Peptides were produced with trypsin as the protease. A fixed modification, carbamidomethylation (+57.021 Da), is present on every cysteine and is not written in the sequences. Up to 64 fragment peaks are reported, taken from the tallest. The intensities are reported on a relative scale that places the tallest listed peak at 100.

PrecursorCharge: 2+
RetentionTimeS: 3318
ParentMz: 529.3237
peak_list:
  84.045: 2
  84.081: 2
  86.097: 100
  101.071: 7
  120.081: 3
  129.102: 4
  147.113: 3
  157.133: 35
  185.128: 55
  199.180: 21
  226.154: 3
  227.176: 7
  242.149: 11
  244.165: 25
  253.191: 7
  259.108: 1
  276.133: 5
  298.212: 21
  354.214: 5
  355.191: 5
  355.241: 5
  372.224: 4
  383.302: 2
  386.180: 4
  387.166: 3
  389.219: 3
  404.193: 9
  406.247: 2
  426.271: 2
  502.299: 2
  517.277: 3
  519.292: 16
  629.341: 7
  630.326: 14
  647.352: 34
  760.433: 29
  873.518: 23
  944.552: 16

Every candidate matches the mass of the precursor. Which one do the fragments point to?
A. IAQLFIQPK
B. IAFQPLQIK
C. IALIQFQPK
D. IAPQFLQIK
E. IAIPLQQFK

Candidate C. b and y ions matched in the spectrum: 7 for A, 4 for B, 10 for C, 4 for D and 6 for E.

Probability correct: 0.99
Peaks accounted for: imm(Q-NH3) 84.05, imm(K-NH3) 84.08, imm(L/I) 86.10, imm(Q) 101.07, imm(F) 120.08, y1-H2O 129.10, y1 147.11, a2 157.13, b2 185.13, int(LI-CO) 199.18, y2-H2O 226.15, int(LI) 227.18, int(IQ) 242.15, y2 244.17, int(QF) 276.13, b3 298.21, y3-H2O 354.21, y3 372.22, int(IQF) 389.22, int(QFQ) 404.19, int(ALIQ) 426.27, int(LIQF) 502.30, int(IQFQ) 517.28, y4 519.29, y5-NH3 630.33, y5 647.35, y6 760.43, y7 873.52, y8 944.55